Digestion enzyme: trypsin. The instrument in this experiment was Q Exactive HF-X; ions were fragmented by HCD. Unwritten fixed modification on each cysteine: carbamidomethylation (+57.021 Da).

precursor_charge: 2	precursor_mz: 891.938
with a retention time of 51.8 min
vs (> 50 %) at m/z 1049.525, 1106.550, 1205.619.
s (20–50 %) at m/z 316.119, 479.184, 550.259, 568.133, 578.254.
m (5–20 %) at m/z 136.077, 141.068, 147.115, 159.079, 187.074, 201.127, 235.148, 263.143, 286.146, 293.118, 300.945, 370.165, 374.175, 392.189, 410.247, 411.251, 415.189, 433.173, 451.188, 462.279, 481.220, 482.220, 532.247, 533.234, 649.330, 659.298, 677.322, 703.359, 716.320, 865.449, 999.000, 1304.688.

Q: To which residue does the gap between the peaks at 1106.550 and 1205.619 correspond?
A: The gap amounts to 99.069; the matching residue is valine (V) at residue mass 99.068.

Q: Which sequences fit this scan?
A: N(+0.98)AEYVVGPSGSCVAMLK, 0.98

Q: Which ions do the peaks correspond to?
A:
| m/z | ion |
|---|---|
| 136.077 | immonium Y |
| 147.115 | y1 |
| 159.079 | a2 |
| 187.074 | b2 |
| 235.148 | internal YV-CO |
| 263.143 | internal YV |
| 293.118 | internal EY |
| 316.119 | b3 |
| 374.175 | internal EYV-H2O |
| 392.189 | internal EYV |
| 451.188 | a4 |
| 462.279 | y4 |
| 479.184 | b4 |
| 550.259 | a5 |
| 578.254 | b5 |
| 649.330 | a6 |
| 677.322 | b6 |
| 1049.525 | y10 |
| 1106.550 | y11 |
| 1205.619 | y12 |
| 1304.688 | y13 |

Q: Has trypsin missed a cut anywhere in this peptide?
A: Zero.

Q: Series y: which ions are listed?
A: y1, y4, y10, y11, y12 and y13.

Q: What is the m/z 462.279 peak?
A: The peak at m/z 462.279 is y4: the last 4 residues (AMLK), charge 1+.

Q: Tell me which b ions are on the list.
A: b2, b3, b4, b5 and b6.